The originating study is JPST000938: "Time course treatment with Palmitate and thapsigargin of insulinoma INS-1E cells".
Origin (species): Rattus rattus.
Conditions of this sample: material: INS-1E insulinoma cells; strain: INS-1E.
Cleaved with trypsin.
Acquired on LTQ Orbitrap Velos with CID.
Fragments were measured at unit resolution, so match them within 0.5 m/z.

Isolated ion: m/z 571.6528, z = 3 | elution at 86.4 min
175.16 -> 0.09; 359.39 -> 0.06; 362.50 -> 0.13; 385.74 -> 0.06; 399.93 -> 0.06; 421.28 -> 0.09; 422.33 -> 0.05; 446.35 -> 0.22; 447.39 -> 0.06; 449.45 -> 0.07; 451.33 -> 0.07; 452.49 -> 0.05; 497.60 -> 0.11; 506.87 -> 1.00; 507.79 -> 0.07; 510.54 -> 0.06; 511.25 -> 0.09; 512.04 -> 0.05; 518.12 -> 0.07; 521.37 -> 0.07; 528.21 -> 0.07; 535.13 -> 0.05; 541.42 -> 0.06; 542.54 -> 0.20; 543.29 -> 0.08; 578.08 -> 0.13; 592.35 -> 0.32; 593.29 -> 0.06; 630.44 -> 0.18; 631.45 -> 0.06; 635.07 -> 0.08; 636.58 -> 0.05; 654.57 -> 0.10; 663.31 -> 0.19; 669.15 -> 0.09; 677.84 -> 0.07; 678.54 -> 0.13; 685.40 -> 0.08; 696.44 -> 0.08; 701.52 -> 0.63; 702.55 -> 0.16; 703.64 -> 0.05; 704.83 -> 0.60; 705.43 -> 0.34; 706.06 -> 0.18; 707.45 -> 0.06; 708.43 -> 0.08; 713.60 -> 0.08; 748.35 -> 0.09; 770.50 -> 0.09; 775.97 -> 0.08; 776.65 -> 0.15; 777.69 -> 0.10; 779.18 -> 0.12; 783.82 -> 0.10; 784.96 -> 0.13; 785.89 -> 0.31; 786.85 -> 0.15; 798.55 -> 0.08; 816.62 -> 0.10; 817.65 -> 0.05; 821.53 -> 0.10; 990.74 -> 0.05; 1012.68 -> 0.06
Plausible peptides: none found
Measured neutral mass: 1711.937 Da